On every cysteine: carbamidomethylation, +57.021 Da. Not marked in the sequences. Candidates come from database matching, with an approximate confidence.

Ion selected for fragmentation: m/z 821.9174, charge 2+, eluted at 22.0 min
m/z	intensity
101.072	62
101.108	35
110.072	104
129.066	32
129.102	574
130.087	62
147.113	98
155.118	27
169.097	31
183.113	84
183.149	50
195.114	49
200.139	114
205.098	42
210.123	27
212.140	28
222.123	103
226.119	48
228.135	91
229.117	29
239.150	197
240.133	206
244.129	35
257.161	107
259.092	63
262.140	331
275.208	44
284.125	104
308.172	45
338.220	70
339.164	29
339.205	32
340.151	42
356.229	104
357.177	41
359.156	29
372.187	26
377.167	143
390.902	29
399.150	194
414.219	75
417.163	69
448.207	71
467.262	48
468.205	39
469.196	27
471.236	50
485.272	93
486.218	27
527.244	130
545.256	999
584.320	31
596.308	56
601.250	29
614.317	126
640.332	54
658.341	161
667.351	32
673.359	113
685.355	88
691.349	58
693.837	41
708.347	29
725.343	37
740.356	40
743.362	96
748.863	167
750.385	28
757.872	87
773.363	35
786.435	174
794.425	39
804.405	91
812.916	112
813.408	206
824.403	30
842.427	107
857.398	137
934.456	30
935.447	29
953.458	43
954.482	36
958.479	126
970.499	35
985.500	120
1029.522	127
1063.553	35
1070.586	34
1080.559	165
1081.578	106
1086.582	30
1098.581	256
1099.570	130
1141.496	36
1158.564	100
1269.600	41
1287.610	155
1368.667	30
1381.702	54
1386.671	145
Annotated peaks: 147.113 y(1) +K; 262.140 y(2) +D; 377.167 y(3) +D; 448.207 y(4) +A; 545.256 y(5) +P; 658.341 y(6) +L; 786.435 y(7) +K; 958.479 y(9) +GD; 1029.522 y(10) +A; 1158.564 y(11) +E; 1287.610 y(12) +E; 1386.671 y(13) +V; 693.837 y(13)^2+; 757.872 y(14)^2+ +Q; 257.161 b(2) +KQ; 356.229 b(3) +V; 485.272 b(4) +E; 614.317 b(5) +E; 685.355 b(6) +A; 857.398 b(8) +GD; 985.500 b(9) +K; 1098.581 b(10) +L; 1381.702 b(13) +PAD; 691.349 b(13)^2+; 748.863 b(14)^2+ +D; 129.102 y(1)-18; 130.087 y(1)-17; 244.129 y(2)-18; 359.156 y(3)-18; 527.244 y(5)-18; 640.332 y(6)-18; 471.236 y(9)-17^2+; 1269.600 y(12)-18; 1368.667 y(13)-18; 239.150 b(2)-18; 240.133 b(2)-17; 338.220 b(3)-18; 339.205 b(3)-17; 467.262 b(4)-18; 596.308 b(5)-18; 667.351 b(6)-18; 725.343 b(7)-17; 1080.559 b(10)-18; 740.356 b(14)-17^2+; 101.108 a(1); 1070.586 a(10); 812.916 prec-18^2+; 813.408 prec-17^2+; 129.066 int(AG); 169.097 int(PA); 200.139 int(QV-28); 228.135 int(QV); 229.117 int(VE); 259.092 int(EE); 284.125 int(PAD); 339.164 int(QVE-18); 357.177 int(QVE); 372.187 int(AGDK); 399.150 int(PADD); 486.218 int(QVEE); 101.072 immonium Q
Possible identities:
  KQVEEAGDKLPADDK | 0.99
Calculated mass: 1641.8210 Da | Precursor error: -0.4 ppm | Share of listed intensity explained: 78% | Cleavages seen: 13 of 14 | Order taken from the database: G7-D8

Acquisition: The digestion used trypsin. Note that the data were acquired on Q Exactive HF with HCD fragmentation.